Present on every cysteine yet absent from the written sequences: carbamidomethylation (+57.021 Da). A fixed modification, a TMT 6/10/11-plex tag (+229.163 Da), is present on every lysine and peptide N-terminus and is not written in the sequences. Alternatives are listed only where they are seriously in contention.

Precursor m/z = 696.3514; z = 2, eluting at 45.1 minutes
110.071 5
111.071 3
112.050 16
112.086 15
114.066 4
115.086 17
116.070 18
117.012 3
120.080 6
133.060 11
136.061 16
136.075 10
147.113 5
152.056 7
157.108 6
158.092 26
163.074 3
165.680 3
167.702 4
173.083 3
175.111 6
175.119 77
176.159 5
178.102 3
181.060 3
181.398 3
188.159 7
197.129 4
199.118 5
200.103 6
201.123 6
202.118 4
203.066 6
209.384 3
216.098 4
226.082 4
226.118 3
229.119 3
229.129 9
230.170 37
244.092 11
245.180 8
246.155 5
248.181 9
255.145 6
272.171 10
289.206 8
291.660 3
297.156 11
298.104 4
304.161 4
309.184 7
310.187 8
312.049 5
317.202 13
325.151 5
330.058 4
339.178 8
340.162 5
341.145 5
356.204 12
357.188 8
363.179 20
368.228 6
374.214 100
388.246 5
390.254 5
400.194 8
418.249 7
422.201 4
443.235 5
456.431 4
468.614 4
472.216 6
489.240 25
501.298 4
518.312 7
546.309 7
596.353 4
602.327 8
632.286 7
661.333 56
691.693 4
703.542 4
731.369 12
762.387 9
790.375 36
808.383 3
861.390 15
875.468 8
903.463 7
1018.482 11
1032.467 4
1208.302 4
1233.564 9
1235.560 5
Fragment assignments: y(1) 175.119; y(2) 246.155; y(3) 374.214; y(4) 489.240; y(5) 602.327; y(6) 731.369; b(1) 317.202; b(2) 418.249; b(3) 546.309; b(4) 661.333; b(5) 790.375; b(6) 903.463; b(7) 1018.482; y(1)-H2O 157.108; y(1)-NH3 158.092; y(2)-NH3 229.129; y(3)-H2O 356.204; y(3)-NH3 357.188; y(4)-NH3 472.216; a(1) 289.206; a(2) 390.254; a(3) 518.312; a(5) 762.387; a(6) 875.468; internal-QA 200.103; internal-IN(deam)-CO 201.123; internal-QD-CO 216.098; internal-IN(deam) 229.119; internal-QD 244.092; imm(R-NH3) 112.086; cleaved tag 230.170
Potential peptides:
  STQDEIN(deam)QAR (99%)
PTMs: deamidation on N7
Chemical formula: C53[13C]4H95N16[15N]O23
Theoretical neutral mass: 1390.6891 Da
Error: -0.6 ppm
Intensity explained: 57%
Cleavages seen: 9 of 9
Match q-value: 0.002
From protein: Epidermal growth factor receptor substrate 15-like 1 (EPS15L1, Q9UBC2)
Location: 535-544
Organism: Homo sapiens

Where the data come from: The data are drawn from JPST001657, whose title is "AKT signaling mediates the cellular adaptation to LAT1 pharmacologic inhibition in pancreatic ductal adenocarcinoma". The analysed material came from Homo sapiens. Sample details: strain: MIA PaCa-2; material: cells. The protein sample was treated with trypsin for digestion. Instrument of acquisition: Q Exactive.